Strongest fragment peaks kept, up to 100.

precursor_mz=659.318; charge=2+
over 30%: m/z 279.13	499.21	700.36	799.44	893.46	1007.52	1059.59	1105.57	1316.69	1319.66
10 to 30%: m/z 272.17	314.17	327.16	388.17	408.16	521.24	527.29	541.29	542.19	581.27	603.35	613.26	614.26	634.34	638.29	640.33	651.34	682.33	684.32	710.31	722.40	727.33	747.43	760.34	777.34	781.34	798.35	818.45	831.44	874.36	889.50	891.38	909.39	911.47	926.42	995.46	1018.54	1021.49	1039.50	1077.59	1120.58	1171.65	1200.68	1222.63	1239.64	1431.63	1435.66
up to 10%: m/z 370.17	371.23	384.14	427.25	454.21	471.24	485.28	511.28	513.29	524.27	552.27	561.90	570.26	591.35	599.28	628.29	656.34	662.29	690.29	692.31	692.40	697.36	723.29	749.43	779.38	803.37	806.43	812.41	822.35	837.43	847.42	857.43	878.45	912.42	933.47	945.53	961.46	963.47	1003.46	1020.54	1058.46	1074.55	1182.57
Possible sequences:
1. AIEINPDSAQPY: 75%
Neutral mass: 1316.621 Da
Assigned peaks:
- 279.13: y2
- 314.17: b3
- 427.25: b4
- 524.27: b5-NH3
- 541.29: b5
- 777.34: y7
- 874.36: y8-NH3
- 891.38: y8
- 1021.49: b10-H2O
- 1039.50: b10

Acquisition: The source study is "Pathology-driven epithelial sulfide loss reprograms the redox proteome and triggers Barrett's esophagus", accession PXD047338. The sample was prepared from Homo sapiens. Recorded for this sample: material: esophageal biopsy. The digesting enzyme was trypsin. Acquisition instrument: timsTOF Pro 2.